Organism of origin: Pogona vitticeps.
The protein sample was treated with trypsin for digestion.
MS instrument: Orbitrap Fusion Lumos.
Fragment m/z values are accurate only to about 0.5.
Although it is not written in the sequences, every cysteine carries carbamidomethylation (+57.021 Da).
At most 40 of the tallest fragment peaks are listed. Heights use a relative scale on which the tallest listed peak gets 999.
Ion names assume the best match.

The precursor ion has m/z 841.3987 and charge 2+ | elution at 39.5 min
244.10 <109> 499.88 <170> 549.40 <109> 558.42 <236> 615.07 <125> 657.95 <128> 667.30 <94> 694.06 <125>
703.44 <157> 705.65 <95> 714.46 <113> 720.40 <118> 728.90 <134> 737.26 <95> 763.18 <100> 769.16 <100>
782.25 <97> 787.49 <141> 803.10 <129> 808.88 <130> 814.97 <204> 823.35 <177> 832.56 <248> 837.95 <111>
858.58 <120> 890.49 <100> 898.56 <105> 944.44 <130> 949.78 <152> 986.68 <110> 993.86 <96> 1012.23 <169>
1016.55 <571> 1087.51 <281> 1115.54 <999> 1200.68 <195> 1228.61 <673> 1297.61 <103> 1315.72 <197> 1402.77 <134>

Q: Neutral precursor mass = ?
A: It is 1680.783 Da, since (m/z − 1.00728) × 2 gives that value.

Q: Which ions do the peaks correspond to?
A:
- 1115.54: b_10
- 1228.61: b_11
- 1016.55: b_9
- 832.56: p-H2O^2
- 558.42: b_10^2
- 1315.72: b_12
- 1200.68: a_11
- 1402.77: b_13
- 615.07: b_11^2
- 858.58: b_7
- 549.40: y_6-H2O or b_10-H2O^2
- 1297.61: b_12-H2O

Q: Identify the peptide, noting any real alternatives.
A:
* LRQSEDESAVLSSSSS, 0.99

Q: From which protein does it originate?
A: Sperm-associated antigen 7 homolog (SPAG7, A0ABM5EJR6), residues 217 to 232.

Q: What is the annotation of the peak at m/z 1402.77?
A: m/z 1402.77 is identified as b_13, representing the first 13 residues (LRQSEDESAVLSS), charge 1+.

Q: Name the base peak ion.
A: The annotation at m/z 1115.54 is b_10, which stands for the first 10 residues (LRQSEDESAV), charge 1+.